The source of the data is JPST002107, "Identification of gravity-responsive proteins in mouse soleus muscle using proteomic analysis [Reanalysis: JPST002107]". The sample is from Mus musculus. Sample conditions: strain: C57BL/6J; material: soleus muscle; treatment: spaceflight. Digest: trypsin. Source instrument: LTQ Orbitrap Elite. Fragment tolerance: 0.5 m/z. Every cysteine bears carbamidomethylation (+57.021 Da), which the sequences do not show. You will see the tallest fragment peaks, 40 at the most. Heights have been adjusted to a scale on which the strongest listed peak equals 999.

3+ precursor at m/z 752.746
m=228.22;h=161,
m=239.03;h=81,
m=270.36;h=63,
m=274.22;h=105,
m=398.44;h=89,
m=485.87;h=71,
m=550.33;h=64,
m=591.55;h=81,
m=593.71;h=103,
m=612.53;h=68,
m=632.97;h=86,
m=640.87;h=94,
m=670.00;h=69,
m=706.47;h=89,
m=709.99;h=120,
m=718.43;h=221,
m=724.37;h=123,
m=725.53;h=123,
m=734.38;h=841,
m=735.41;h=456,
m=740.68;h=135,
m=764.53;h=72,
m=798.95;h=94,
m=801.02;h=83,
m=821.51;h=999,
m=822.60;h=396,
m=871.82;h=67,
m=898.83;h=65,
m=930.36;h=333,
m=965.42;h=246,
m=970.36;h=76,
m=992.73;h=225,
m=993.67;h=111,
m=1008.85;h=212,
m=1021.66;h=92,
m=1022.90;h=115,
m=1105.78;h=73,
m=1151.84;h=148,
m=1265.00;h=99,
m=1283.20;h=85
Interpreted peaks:
y2	274.22
y6	734.38
y7	821.51
y8	992.73
y9	1105.78
y16++	930.36
b2	228.22
b4	398.44
b10	1022.90
b11	1151.84
b12	1265.00
b12++	632.97
b13++	718.43
y6 isotope	735.41
y7 isotope	822.60
y8 isotope	993.67
First choice: LNVAPVSDIIEIK[Carbamyl]SPDTFVR
Reliability: 40%
Competing matches: none in contention
Neutral mass: 2255.216 Da